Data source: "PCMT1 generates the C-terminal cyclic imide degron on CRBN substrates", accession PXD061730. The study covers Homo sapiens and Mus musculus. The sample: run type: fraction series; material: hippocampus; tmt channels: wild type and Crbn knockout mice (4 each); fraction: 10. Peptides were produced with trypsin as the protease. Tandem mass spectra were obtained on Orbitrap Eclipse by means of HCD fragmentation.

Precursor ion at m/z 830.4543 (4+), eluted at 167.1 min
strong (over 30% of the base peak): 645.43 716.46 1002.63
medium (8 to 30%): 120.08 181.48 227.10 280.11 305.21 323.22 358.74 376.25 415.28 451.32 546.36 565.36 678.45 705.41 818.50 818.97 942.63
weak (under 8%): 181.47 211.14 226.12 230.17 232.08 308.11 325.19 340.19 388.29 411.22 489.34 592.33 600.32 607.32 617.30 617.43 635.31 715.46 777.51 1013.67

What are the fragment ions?
y1: 451.32
y2: 565.36
y3: 678.45
y4: 777.51
y6: 1002.63
y12++: 818.97
b1: 376.25
b2: 489.34
b3: 546.36
b4: 645.43
b5: 716.46
b7: 942.63
b8: 1013.67
a4: 617.43
internal PQ: 226.12
internal PE: 227.10
internal AC[Carbamidomethyl]: 232.08
internal C[Carbamidomethyl]F-CO: 280.11
internal C[Carbamidomethyl]F: 308.11
internal PQV: 325.19
internal PEL: 340.19
internal PELA: 411.22
internal PELASH: 635.31
immonium F: 120.08
cleaved tag: 305.21

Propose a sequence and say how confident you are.
[TMTpro]-ALGVALLAC[Carbamidomethyl]FC[Carbamidomethyl]SDPELASHPQVLNK[TMTpro]
Confidence: 99%

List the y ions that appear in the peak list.
y1, y2, y3, y4, y6 and y12.

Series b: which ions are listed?
b1, b2, b3, b4, b5, b7 and b8.